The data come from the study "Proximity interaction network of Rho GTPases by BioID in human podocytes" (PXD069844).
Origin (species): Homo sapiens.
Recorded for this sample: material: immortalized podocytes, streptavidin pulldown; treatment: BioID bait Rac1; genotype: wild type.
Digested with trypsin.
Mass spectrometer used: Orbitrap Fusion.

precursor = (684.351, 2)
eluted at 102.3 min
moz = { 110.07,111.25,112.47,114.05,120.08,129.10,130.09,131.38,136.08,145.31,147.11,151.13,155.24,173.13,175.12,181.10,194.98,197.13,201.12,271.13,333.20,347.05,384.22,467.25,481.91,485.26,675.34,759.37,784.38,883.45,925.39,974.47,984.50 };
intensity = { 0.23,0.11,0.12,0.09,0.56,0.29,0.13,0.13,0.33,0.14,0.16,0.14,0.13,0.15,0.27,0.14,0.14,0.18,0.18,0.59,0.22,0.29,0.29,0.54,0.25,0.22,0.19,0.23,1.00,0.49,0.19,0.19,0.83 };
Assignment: (+27.99)-ELLTVGQEHWK (85%)
Protein match: Sorting nexin-9 (SNX9, Q9Y5X1); Location: 415-425; Protein's organism: Homo sapiens; Observed mass: 1366.687 Da; Residues whose order the peaks leave open: E1-L2, G6-H9
Interpreted peaks: 110.07 is H immonium, 129.10 is y1-H2O, 130.09 is y1-NH3, 147.11 is y1, 173.13 is int. TV-CO, 201.12 is int. TV, 271.13 is b2, 333.20 is y2, 384.22 is b3, 467.25 is b4-H2O, 485.26 is b4, 784.38 is y6, 883.45 is y7, 984.50 is y8